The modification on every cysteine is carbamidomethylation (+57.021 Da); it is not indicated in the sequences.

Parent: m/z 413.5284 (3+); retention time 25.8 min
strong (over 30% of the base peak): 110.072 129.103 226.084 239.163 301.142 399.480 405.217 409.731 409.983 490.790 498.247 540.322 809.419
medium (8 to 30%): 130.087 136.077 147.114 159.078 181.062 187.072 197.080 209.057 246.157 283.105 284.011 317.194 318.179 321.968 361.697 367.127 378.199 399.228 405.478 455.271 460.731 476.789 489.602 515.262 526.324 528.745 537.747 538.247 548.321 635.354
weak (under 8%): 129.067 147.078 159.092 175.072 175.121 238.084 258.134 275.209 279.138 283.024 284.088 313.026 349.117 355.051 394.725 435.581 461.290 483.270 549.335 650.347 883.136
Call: ENGESSSSWKK (99%)
Modified residues: none; Calculated monoisotopic mass: 1237.5575 Da; Error: +4.7 ppm; From protein: Calcium/calmodulin-dependent protein kinase type 1D (CAMK1D, Q8IU85); Residues: 4-14; Taxon: Homo sapiens
Annotation:
129.103 → y1-H2O
130.087 → y1-NH3
147.114 → y1
159.092 → imm W
226.084 → b2-H2O
275.209 → y2
283.105 → b3-H2O
284.088 → b3-NH3
318.179 → y5++
361.697 → y6++
405.217 → y7++
460.731 → y8-H2O++
461.290 → y3
498.247 → y9++
548.321 → y4
635.354 → y5
809.419 → y7

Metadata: The sample material stems from Homo sapiens. Digest: trypsin. Acquired with HCD fragmentation.